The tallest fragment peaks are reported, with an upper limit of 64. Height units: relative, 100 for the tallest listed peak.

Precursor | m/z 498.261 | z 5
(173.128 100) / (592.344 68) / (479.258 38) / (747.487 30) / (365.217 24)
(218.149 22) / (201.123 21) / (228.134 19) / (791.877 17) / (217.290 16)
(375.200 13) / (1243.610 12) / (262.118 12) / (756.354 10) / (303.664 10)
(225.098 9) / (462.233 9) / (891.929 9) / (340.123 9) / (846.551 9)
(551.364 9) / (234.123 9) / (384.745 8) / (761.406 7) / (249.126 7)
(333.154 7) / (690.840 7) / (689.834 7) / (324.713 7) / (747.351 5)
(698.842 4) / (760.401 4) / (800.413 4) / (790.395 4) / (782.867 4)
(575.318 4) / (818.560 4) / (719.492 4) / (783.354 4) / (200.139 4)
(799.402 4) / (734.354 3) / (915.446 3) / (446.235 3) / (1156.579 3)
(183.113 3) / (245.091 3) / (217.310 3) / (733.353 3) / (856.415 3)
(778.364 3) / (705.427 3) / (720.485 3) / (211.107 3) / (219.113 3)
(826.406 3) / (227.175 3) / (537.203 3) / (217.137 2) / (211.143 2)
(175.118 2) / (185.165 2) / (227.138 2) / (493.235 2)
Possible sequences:
1) TVDSHSQLDRKESLDAILNFAK	high, 90%
Modified residues: none
Theoretical neutral mass: 2486.2765 Da
Matched intensity: 64%
Bonds covered: 8 of 21
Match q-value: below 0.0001
Source protein: Protein translocase subunit SecA (secA, Q8DSF0)
Residues whose order the peaks leave open: T1-V2, D3-E12, S13-D15, A21-K22
Assigned peaks:
218.149	y2 +AK
365.217	y3 +F
183.113	y3²⁺
479.258	y4 +N
592.344	y5 +L
705.427	y6 +I
201.123	b2 +TV
698.842	b12²⁺
856.415	b15²⁺ +SLD
891.929	b16²⁺ +A
200.139	y2-H2O
462.233	y4-NH3
575.318	y5-NH3
689.834	b12-H2O²⁺
733.353	b13-H2O²⁺
173.128	a2
219.113	int(FA)
225.098	int(SH)
227.175	int(IL)
228.134	int(LN)
234.123	int(NF-CO)
262.118	int(NF)
333.154	int(NFA)
340.123	int(DSH)
375.200	int(LNF)
446.235	int(LNFA)

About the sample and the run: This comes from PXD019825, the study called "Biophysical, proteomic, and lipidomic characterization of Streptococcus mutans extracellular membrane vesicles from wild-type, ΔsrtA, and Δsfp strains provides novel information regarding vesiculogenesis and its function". The sample material stems from Streptococcus mutans serotype C. Streptococcus mutans wild type and deletion mutants of sortase A and the 4'-phosphopantetheinyl transferase Sfp were compared. These runs are the proteomes of cytoplasmic membrane preparations from each strain. The design tests how the gene deletions change the membrane proteome. Experimental condition: material: cytoplasmic membrane; medium: Terleckyj defined medium; genotype: wild type. The protease here was trypsin. The measurements were made on Q Exactive HF.